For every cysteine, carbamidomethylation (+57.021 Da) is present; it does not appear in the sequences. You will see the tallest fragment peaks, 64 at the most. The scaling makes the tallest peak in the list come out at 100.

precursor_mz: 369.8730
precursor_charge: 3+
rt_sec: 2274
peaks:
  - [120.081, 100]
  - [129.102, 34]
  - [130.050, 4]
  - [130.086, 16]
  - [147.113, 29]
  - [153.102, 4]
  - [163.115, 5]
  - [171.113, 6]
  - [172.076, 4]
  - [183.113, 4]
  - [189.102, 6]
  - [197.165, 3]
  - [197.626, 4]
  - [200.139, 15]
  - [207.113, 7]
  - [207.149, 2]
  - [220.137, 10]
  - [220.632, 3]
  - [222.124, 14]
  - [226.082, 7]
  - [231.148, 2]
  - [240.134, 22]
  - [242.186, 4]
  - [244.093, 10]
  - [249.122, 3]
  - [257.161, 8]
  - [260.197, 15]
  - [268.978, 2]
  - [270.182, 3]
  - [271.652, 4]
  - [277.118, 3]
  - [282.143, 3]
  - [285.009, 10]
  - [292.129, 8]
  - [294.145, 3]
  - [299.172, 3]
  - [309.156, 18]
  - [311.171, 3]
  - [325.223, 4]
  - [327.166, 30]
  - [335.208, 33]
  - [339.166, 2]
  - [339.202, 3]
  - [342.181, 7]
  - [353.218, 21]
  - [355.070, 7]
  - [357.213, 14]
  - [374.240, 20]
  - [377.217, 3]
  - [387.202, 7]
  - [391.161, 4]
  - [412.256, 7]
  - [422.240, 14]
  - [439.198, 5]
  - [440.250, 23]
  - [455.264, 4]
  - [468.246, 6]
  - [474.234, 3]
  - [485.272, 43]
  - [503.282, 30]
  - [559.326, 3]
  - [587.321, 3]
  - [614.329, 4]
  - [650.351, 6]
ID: EKISFENLK
Estimated probability: 99%
Elemental formula: C50H82N12O16
Monoisotopic mass: 1106.5972 Da
Matched intensity: 58%
Bond coverage: 5 of 8
Protein: Cullin-5 (CUL5, Q93034)
Residues: 612-620
Taxon: Homo sapiens
Order not shown by the fragments: E1-S4
Identified fragments:
| m/z | ion |
|---|---|
| 147.113 | y1 |
| 260.197 | y2 |
| 374.240 | y3 |
| 503.282 | y4 |
| 650.351 | y5 |
| 129.102 | y1-H2O |
| 130.086 | y1-NH3 |
| 242.186 | y2-H2O |
| 357.213 | y3-NH3 |
| 485.272 | y4-H2O |
| 240.134 | b2-H2O |
| 353.218 | b3-H2O |
| 440.250 | b4-H2O |
| 220.632 | b4-H2O++ |
| 587.321 | b5-H2O |
| 226.082 | int EN-H2O |
| 244.093 | int EN |
| 249.122 | int FE-CO |
| 277.118 | int FE |
| 391.161 | int FEN |
| 120.081 | Imm-F |

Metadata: The sample was sourced from Homo sapiens. Cleavage enzyme: trypsin. Fragmentation mode: HCD.